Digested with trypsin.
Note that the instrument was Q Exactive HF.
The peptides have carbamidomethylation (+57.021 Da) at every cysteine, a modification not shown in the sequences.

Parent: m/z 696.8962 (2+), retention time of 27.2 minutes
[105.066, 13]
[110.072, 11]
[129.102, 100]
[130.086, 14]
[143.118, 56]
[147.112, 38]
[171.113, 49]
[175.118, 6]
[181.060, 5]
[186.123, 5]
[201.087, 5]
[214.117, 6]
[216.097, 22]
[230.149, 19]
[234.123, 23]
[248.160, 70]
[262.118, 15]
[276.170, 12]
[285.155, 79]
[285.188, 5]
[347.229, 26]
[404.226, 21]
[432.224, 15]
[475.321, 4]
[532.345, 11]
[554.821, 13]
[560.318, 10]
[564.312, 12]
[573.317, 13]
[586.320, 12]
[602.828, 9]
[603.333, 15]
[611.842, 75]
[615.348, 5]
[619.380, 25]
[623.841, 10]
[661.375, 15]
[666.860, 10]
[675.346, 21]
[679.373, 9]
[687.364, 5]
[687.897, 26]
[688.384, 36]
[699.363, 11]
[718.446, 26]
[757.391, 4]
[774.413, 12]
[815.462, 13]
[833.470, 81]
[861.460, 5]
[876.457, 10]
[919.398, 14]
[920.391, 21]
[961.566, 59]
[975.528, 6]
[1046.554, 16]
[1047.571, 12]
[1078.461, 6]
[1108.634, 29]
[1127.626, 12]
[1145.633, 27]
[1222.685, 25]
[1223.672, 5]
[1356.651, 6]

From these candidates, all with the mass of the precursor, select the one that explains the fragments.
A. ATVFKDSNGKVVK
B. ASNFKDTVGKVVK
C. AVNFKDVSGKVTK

C, which is AVNFKDVSGKVTK.

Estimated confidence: 99%
Ion assignments:
ion	m/z
y1-H2O	129.102
y1-NH3	130.086
a2	143.118
y1	147.112
b2	171.113
int. GK	186.123
int. VN	214.117
y2-H2O	230.149
int. NF-CO	234.123
y2	248.160
int. NF	262.118
int. FK	276.170
b3	285.155
y3	347.229
a4	404.226
b4	432.224
y4	475.321
y5	532.345
y10²⁺	554.821
b5	560.318
b11-H2O²⁺	564.312
b11²⁺	573.317
y11-NH3²⁺	603.333
y11²⁺	611.842
y6	619.380
b12²⁺	623.841
y12²⁺	661.375
b6	675.346
prec-H2O²⁺	687.897
prec-NH3²⁺	688.384
y7	718.446
b7-NH3	757.391
b7	774.413
y8-H2O	815.462
y8	833.470
y9	961.566
b10	1046.554
y10	1108.634
b11-H2O	1127.626
b11	1145.633
y11	1222.685